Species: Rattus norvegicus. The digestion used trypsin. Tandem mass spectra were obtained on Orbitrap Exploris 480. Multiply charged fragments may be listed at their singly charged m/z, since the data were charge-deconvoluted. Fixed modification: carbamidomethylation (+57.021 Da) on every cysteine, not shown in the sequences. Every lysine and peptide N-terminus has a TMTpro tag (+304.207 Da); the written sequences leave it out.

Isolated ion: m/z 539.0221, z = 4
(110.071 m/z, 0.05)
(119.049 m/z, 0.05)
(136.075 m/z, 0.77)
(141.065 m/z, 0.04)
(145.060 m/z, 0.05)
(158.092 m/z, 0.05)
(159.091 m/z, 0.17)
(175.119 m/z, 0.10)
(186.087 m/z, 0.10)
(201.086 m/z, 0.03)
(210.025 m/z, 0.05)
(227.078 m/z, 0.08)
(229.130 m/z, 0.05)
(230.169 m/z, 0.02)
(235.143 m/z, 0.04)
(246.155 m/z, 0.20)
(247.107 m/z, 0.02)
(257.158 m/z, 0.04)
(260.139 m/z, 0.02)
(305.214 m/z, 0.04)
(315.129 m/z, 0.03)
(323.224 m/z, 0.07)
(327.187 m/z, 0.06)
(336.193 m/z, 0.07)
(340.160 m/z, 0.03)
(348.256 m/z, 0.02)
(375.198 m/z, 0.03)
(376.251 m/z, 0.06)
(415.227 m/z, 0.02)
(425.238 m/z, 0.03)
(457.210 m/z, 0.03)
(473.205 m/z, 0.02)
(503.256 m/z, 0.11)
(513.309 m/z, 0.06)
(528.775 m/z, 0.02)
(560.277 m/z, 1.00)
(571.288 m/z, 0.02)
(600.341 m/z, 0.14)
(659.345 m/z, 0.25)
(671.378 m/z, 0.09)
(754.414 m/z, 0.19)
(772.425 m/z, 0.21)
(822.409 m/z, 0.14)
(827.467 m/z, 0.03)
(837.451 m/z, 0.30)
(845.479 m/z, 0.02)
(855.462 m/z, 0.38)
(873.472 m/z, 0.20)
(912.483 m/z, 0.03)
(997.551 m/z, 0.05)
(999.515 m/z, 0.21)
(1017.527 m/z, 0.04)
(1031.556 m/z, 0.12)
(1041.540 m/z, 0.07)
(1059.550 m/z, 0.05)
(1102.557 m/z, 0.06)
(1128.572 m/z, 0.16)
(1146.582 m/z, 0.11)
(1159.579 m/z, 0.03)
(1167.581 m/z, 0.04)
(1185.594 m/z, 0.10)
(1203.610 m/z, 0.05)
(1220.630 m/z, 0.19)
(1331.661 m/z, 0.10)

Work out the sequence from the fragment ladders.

Precursor neutral mass is 2152.059 Da (m/z 539.0221, charge state 4+).

From a start of water plus a proton (19.018), the y ions read from the C-terminal end:
y1 175.119: +156.101 = R
y2 246.155: +71.036 = A
y3 375.198: +129.043 = E
y? 503.256: +128.058 = a gap that could be Q, or A + G
y? 560.277: +57.021 = G
y? 659.345: +99.068 = V
y? 822.409: +163.064 = Y
Difference between MH+ and the last y ion: 1330.66 = an unread stretch

The b ladder begins at 1.007 (a proton) and is read from the N-terminus:
b1 376.251: +375.244 = A with the terminal +304.21
b2 513.309: +137.058 = H
b3 600.341: +87.032 = S
b4 671.378: +71.037 = A
b5 772.425: +101.047 = T
b6 873.472: +101.047 = T
b7 1059.550: +186.078 = W
b8 1146.582: +87.032 = S
b9 1203.610: +57.028 = G
b10 1331.661: +128.051 = Q

Together the steps give AHSATTWSGQYVG{128.058}EAR, with each open stretch written as its mass.

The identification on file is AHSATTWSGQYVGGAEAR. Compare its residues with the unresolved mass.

128.058 = GA (calculated 128.059)
Calculated mass 2152.062 Da; observed 2152.059 Da.

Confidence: 0.99
Annotation: 175.119 y1, 246.155 y2, 375.198 y3, 503.256 y5, 560.277 y6, 659.345 y7, 822.409 y8, 376.251 b1, 513.309 b2, 257.158 b2^2, 600.341 b3, 671.378 b4, 336.193 b4^2, 772.425 b5, 873.472 b6, 1059.550 b7, 1146.582 b8, 1203.610 b9, 1331.661 b10, 158.092 y1-17, 229.130 y2-17, 327.187 b4-18^2, 754.414 b5-18, 855.462 b6-18, 1041.540 b7-18, 1128.572 b8-18, 1185.594 b9-18, 348.256 a1, 845.479 a6, 1031.556 a7, 145.060 int(SG), 186.087 int(GQ), 201.086 int(AE), 315.129 int(GGAE), 110.071 immonium H, 136.075 immonium Y, 159.091 immonium W, 305.214 whole tag